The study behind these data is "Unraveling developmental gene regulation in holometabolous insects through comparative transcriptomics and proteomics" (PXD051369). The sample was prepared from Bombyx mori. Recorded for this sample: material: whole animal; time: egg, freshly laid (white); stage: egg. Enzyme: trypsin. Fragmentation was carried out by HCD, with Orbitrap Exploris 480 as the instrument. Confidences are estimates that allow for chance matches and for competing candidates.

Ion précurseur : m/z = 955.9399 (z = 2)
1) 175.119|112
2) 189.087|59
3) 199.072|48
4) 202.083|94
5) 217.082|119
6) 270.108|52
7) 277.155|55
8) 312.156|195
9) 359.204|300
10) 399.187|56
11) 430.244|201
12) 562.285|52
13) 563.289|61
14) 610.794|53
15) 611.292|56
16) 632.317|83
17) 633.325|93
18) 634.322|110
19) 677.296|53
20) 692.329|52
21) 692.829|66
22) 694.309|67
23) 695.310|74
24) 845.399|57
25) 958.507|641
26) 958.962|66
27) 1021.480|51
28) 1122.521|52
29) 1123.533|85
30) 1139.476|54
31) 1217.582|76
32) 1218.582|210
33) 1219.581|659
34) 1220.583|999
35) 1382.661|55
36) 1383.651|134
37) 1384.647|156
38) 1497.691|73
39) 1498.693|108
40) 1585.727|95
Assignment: DTLSNYPTC[Carbamidomethyl]NIAMAPSR
P(correct): 0.90
Elemental formula: C79H127N23O28S2 | Precursor error: -0.5 ppm | Cleavages seen: 6 of 16 | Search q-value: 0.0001 | Protein match: Transferrin (692564, O97158) | Protein positions: 588-604 | Species: Bombyx mori
Interpreted peaks:
y1	175.119
a2	189.087
b2-H2O	199.072
b2	217.082
b3-H2O	312.156
y3	359.204
b4-H2O	399.187
y4	430.244
y6	632.317
b6	694.309
y11	1217.582